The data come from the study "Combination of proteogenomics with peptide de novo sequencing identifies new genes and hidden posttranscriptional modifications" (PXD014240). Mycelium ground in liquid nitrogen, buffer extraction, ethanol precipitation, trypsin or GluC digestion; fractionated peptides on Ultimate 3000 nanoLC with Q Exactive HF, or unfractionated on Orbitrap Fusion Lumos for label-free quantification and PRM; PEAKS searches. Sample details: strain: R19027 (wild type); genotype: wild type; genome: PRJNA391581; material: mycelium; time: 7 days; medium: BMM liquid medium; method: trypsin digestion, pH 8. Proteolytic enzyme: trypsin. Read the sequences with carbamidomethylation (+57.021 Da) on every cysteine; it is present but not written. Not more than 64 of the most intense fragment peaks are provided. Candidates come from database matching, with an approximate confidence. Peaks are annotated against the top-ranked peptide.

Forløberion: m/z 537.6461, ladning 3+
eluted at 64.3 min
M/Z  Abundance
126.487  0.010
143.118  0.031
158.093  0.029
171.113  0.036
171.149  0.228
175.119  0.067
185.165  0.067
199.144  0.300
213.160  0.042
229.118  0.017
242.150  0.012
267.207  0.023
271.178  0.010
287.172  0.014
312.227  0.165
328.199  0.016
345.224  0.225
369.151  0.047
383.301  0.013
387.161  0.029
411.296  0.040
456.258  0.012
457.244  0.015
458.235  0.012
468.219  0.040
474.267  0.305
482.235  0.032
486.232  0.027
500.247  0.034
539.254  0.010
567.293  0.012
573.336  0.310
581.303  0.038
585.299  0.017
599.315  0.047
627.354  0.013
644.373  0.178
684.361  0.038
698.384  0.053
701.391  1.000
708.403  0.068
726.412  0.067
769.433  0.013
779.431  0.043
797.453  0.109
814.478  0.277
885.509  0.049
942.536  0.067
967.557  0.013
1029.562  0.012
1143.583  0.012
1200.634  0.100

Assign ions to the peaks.
y1+ at 175.119, y3+ at 345.224, y4+ at 474.267, y5+ at 573.336, y5++ at 287.172, y6+ at 644.373, y7+ at 701.391, y8+ at 814.478, y9+ at 885.509, y10+ at 942.536, y11+ at 1029.562, y14+ at 1200.634, b2+ at 199.144, b3+ at 312.227, b4+ at 411.296, b9+ at 726.412, b10+ at 797.453, b12+ at 967.557, y1-NH3+ at 158.093, y2-NH3+ at 271.178, y3-NH3+ at 328.199, y4-H2O+ at 456.258, y4-NH3+ at 457.244, y7-NH3+ at 684.361, y16-NH3++ at 698.384, b9-H2O+ at 708.403, a2+ at 171.149, a4+ at 383.301, int LG-CO at 143.118, int LG at 171.113, int VI-CO at 185.165, int VI at 213.160, int VE at 229.118, int GAL at 242.150

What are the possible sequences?
VVIVGGGSGALGAVEGLR, probability 0.99